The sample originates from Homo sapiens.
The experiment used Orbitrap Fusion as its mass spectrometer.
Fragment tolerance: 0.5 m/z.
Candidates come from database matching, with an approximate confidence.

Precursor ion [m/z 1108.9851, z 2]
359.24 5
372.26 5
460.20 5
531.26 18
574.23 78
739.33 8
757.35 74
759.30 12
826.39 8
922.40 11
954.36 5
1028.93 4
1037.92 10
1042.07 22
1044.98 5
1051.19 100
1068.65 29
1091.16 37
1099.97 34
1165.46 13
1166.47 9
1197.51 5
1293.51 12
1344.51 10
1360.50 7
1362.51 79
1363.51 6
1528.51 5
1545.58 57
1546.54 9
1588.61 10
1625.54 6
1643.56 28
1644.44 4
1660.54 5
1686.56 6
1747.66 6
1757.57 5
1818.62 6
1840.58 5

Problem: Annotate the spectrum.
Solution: y3 359.24, b2 372.26, y4 460.20, y5 531.26, b4 574.23, y7-H2O 739.33, y7 757.35, b6 759.30, y8-H3PO4 826.39, b7 922.40, y9-H3PO4 954.36, precursor-H2O++ 1099.97, b9 1165.46, y11-H3PO4 1197.51, b10 1293.51, y12-H3PO4 1360.50, b11-H3PO4 1362.51, b11-H3PO4 iso1 1363.51, y14-H3PO4 1545.58, y14-H3PO4 iso1 1546.54, b13-H3PO4 1588.61, y14-H2O 1625.54, y14 1643.56, y14 iso1 1644.44, y15-H3PO4 1660.54, b13 1686.56, y16-H3PO4 1747.66, b14 1757.57, y17-H3PO4 1818.62, b15-H2O 1840.58

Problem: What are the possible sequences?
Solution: [TMT6plex]-AASDGQYENQS[Phospho]PEATSPR 0.99

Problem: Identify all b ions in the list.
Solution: b2, b4, b6, b7, b9, b10, b13 and b14.

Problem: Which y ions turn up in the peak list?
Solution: y3, y4, y5, y7 and y14.